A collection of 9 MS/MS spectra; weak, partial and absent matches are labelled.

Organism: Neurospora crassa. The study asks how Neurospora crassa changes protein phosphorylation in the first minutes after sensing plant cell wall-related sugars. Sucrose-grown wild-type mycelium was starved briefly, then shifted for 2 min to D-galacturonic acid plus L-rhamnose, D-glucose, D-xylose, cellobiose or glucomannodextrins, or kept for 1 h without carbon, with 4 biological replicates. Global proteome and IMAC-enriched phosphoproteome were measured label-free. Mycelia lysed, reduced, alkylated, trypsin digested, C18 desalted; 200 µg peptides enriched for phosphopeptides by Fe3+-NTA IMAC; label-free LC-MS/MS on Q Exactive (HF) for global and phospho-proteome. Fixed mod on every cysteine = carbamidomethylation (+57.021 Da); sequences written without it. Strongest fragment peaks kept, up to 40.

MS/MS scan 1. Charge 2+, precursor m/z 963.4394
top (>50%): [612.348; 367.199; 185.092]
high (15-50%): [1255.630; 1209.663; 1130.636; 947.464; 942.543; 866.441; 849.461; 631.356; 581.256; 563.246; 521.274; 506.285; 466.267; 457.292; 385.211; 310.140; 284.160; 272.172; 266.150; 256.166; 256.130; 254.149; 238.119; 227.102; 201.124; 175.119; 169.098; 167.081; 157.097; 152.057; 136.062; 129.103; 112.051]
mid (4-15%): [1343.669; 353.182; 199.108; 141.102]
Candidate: unidentified
Precursor neutral mass: 1924.864 Da

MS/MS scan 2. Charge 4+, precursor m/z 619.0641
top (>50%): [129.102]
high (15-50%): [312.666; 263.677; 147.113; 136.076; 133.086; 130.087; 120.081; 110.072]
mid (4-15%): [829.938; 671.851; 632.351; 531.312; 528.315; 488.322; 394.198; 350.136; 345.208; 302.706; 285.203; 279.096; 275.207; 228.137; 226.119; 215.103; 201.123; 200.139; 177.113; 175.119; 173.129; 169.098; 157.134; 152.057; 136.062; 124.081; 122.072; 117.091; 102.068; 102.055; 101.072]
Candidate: no peptide assigned
Precursor neutral mass: 2472.227 Da

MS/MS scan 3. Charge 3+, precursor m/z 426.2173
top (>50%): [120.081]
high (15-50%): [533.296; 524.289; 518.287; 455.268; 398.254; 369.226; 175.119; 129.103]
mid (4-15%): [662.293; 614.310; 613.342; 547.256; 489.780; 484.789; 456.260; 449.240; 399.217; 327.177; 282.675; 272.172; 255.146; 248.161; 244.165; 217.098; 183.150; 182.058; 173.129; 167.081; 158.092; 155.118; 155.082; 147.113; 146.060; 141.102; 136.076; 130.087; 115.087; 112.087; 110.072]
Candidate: LSRS[+79.9663]PSLSPPR
Conf.: low, 60%
Lower-ranked matches: LSRSPS[+79.9663]LSPPR, very low, 30%; LSRSPSLS[+79.9663]PPR, very low, 5%
Precursor neutral mass: 1275.630 Da
Ions assigned for the first candidate: [(112.09, "immonium R-17"), (158.09, "y1-17"), (173.13, "a2"), (175.12, "y1"), (255.15, "y2-17"), (272.17, "y2"), (369.23, "y3"), (456.26, "y4"), (489.78, "y9-98(2+)"), (533.30, "y10-98(2+)")]

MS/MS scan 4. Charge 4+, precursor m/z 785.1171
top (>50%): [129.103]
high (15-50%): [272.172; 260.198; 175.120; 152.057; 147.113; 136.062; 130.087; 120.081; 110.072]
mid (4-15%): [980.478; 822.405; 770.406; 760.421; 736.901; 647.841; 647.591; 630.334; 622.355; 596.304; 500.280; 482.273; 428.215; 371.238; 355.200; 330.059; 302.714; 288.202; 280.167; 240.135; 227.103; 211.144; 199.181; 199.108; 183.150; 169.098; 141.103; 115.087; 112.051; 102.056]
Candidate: not identified
Precursor neutral mass: 3136.439 Da

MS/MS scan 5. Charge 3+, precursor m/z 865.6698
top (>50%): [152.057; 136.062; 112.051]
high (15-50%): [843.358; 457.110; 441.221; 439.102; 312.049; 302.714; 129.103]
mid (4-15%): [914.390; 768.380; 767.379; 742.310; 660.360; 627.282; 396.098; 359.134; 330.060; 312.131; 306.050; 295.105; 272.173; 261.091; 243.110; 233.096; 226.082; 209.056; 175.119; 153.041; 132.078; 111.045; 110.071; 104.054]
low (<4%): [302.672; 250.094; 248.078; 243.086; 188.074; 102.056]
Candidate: unidentified
Precursor neutral mass: 2593.988 Da

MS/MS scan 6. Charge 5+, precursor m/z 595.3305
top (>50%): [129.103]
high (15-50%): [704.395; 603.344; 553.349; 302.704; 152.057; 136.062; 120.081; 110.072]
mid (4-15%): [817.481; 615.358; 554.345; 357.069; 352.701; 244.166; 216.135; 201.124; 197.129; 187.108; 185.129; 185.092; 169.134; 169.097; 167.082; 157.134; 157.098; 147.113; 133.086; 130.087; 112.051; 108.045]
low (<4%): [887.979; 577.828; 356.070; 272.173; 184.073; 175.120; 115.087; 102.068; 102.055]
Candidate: no peptide assigned
Precursor neutral mass: 2971.616 Da

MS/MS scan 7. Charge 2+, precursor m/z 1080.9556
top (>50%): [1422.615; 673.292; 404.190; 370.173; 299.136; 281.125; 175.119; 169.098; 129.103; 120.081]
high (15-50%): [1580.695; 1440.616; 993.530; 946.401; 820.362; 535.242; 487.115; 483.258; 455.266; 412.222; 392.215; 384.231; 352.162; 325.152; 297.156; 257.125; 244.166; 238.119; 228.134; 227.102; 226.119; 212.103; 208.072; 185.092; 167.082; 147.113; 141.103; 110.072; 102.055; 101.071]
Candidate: not identified
Precursor neutral mass: 2159.897 Da

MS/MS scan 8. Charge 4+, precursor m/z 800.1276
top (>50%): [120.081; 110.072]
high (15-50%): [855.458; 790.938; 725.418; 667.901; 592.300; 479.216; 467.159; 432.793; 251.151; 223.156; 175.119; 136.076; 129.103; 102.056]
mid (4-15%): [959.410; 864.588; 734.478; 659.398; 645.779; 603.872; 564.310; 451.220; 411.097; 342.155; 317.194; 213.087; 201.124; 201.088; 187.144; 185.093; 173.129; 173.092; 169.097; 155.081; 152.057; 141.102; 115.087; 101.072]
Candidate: unidentified
Precursor neutral mass: 3196.481 Da

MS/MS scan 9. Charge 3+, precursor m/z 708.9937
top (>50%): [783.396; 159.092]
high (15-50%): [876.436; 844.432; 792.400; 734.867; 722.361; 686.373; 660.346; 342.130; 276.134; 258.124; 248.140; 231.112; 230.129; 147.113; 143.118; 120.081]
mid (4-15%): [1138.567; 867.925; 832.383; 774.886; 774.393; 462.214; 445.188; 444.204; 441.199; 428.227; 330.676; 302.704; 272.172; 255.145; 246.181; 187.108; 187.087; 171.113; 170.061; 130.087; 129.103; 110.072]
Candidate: not identified
Precursor neutral mass: 2123.959 Da